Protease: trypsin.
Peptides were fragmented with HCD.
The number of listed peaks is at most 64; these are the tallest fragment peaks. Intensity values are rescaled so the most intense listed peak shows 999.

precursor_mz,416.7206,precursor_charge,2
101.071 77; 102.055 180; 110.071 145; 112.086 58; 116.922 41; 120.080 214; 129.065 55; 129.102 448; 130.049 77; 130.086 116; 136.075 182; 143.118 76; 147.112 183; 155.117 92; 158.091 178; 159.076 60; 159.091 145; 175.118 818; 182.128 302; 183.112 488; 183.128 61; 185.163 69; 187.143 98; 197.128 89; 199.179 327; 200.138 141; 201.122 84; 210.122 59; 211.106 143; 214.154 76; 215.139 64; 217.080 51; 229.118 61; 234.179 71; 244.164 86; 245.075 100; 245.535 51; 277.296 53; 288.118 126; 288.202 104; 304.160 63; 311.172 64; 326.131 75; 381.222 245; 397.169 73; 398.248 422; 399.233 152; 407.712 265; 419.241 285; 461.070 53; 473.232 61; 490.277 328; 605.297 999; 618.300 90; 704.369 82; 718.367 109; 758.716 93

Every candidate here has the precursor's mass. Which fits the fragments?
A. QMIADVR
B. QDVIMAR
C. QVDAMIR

Option C: QVDAMIR. Tally of matched b and y ions: 2 for A, 3 for B and 6 for C.

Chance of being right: 99%
Annotated peaks: 605.297 (y(5)) | 175.118 (y(1)) | 490.277 (y(4)) | 419.241 (y(3)) | 407.712 (prec-18^2+) | 158.091 (y(1)-17) | 211.106 (b(2)-17) | 200.138 (a(2)) | 288.202 (y(2)) | 704.369 (y(6)) | 101.071 (a(1)) | 326.131 (b(3)-17) | 397.169 (b(4)-17) | 210.122 (b(2)-18) | 112.086 (imm(R-17))